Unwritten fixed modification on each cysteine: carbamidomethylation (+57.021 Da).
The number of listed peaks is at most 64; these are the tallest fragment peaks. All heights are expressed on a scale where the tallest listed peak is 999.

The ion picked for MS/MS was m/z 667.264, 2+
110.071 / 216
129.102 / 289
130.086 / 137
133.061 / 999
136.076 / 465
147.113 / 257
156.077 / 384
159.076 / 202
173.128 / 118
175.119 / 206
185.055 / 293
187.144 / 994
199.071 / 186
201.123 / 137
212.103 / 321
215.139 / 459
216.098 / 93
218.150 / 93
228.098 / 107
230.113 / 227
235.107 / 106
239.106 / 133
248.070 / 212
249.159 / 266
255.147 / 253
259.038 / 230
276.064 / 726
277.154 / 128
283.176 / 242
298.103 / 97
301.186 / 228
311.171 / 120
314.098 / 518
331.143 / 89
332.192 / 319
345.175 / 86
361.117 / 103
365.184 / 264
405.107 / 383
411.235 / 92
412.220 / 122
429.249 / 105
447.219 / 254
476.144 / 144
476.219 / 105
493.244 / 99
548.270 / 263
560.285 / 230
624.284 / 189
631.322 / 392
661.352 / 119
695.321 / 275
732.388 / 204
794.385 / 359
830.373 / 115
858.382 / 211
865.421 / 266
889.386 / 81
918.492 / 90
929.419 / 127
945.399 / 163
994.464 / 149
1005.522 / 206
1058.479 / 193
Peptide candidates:
* DCEAYAMQM[Oxidation]AK (99%)
Modified residues: oxidation on M9
Ion assignments:
129.102 y1-H2O
130.086 y1-NH3
136.076 Y immonium
147.113 y1
201.123 y2-NH3
218.150 y2
248.070 a2
276.064 b2
301.186 y3-CH4SO
331.143 AMQ internal
361.117 CEA internal
365.184 y3
405.107 b3
476.144 b4
476.219 y4-NH3
493.244 y4
560.285 y5-CH4SO
624.284 y5
631.322 y6-CH4SO
695.321 y6
794.385 y7-CH4SO
858.382 y7
865.421 y8-CH4SO
929.419 y8
994.464 y9-CH4SO

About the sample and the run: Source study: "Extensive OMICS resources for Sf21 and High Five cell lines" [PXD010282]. The study covers Spodoptera frugiperda and Trichoplusia ni. Sample details: strain: Sf21; material: cells; extract: tryptic peptides, high pH reversed-phase prefractionated; method: MaxQuant Andromeda peak list, HCD FTMS. Cleaved with trypsin. Processing: isotope clusters collapsed and converted to charge 1; other peaks left as measured.